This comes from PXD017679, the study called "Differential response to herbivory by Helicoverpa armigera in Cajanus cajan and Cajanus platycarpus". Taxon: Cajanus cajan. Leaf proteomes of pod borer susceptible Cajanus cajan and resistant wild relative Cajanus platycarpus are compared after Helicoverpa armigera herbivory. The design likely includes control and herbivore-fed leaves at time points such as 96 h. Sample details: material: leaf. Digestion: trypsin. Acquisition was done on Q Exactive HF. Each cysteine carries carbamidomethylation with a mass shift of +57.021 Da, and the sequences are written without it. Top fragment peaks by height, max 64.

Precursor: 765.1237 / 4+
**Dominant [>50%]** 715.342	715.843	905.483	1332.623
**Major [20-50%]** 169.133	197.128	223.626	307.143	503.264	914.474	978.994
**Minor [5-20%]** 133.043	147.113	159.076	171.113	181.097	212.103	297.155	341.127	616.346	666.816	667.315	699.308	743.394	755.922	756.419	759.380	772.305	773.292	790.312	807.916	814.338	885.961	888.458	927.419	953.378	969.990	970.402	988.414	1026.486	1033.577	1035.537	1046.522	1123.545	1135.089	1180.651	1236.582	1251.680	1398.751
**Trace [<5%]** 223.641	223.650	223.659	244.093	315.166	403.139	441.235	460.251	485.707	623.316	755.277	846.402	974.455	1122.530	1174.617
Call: GTGTANQCPTIEGGVESFAFKPGKYNAQK [99%]
Monoisotopic mass: 3056.4662 Da
Bonds covered: 16 of 28
Species: Cajanus cajan
Residues whose order the peaks leave open: G1-T2, G3-C8, P9-T10, G14-V15, P22-K24, N26-Q28
Ions assigned:
133.04	imm(C(cam))
147.11	y1+
159.08	b2+
244.09	int EGG
403.14	int NQC
441.24	int PTIE
460.25	y4+
623.32	y5+
743.39	y13++
772.31	b8-H2O+
773.29	b8-NH3+
790.31	b8+
807.92	y14++
885.96	y16++
888.46	y8-NH3+
905.48	y8+
914.47	y17++
969.99	y18-H2O++
970.40	b10-H2O+
978.99	y18++
988.41	b10+
1033.58	y9+
1035.54	y19++
1180.65	y10+
1251.68	y11+
1398.75	y12+